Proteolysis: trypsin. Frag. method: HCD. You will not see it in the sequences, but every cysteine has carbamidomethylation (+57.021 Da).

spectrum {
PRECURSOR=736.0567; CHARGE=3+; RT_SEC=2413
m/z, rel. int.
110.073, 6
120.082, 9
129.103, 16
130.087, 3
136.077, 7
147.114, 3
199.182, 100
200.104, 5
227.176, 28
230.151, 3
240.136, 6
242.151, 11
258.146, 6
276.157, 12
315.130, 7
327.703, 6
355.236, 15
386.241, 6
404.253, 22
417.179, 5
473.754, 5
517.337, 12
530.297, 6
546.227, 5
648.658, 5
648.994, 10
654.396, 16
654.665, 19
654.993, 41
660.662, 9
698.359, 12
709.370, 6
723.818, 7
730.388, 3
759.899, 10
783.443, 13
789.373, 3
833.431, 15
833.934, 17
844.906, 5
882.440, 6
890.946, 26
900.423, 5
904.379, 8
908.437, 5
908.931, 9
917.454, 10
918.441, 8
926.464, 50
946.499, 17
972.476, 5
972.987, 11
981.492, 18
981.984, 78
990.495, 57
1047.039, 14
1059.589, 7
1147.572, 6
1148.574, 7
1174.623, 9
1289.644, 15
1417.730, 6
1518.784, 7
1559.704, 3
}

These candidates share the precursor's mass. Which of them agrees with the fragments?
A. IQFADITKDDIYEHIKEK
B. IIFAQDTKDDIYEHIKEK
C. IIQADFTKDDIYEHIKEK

IIQADFTKDDIYEHIKEK, option C.

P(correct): 99%
Fragment assignments:
110.07 → Imm-H
120.08 → Imm-F
129.10 → y1-18
130.09 → y1-17
136.08 → Imm-Y
147.11 → y1
199.18 → a2
200.10 → int QA
227.18 → b2
230.15 → int TK
242.15 → int IQ
258.15 → y2-18
276.16 → y2
315.13 → int QAD
327.70 → y5(2+)
355.24 → b3
386.24 → y3-18
404.25 → y3
473.75 → y7(2+)
517.34 → y4
530.30 → y8(2+)
654.40 → y5
660.66 → y16(3+)
698.36 → y17(3+)
709.37 → y11(2+)
759.90 → y12(2+)
783.44 → y6
833.43 → y13(2+)
833.93 → y13(2+) M+1
882.44 → y14-17(2+)
890.95 → y14(2+)
917.45 → y15-18(2+)
926.46 → y15(2+)
946.50 → y7
981.49 → y16-18(2+)
981.98 → y16-17(2+)
990.50 → y16(2+)
1047.04 → y17(2+)
1059.59 → y8
1147.57 → b10
1148.57 → b10 M+1
1174.62 → y9
1289.64 → y10
1417.73 → y11
1518.78 → y12